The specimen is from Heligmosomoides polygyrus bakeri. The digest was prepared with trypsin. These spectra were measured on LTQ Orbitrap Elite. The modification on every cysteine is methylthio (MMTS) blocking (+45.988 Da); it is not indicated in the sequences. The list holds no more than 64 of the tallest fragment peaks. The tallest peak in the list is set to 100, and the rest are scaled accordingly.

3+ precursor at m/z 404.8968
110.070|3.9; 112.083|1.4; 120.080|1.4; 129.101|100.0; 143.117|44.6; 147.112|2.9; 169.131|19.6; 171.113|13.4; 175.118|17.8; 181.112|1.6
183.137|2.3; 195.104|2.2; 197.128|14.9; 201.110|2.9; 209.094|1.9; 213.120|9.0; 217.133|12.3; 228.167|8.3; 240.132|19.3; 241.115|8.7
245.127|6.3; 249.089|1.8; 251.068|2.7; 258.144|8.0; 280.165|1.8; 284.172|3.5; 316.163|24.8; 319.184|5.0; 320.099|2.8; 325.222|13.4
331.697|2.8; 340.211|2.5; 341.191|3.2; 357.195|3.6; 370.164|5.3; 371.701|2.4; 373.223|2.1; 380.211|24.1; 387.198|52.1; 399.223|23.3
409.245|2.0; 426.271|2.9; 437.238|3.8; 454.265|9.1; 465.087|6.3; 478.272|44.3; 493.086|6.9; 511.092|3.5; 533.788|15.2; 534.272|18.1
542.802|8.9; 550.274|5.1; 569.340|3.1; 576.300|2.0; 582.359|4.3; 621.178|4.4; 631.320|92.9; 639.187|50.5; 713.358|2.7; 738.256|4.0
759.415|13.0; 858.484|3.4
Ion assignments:
175.118 y1
387.198 y3
534.272 y4
631.320 y5
316.163 y5 2+
759.415 y6
380.211 y6 2+
858.484 y7
478.272 y8 2+
319.184 y8 3+
258.144 b2
454.265 b4
582.359 b5
340.211 b6 2+
371.701 y6-NH3 2+
533.788 y9-H2O 2+
240.132 b2-H2O
241.115 b2-NH3
437.238 b4-NH3
331.697 b6-NH3 2+
426.271 a4
399.223 p-NH3 3+
197.128 int PV
217.133 int PF-CO
245.127 int PF
325.222 int PVK
373.223 int KPF
569.340 int PVKPF
120.080 Imm-F
Sequence: KEPVKPFPDR (prob. 99%)
Mods: none; Formula: C56H89N15O15; Intensity explained: 57%; Species: Heligmosomoides polygyrus; Neutral mass: 1211.669 Da; Stretches of unproven order: K1-E2, P8-D9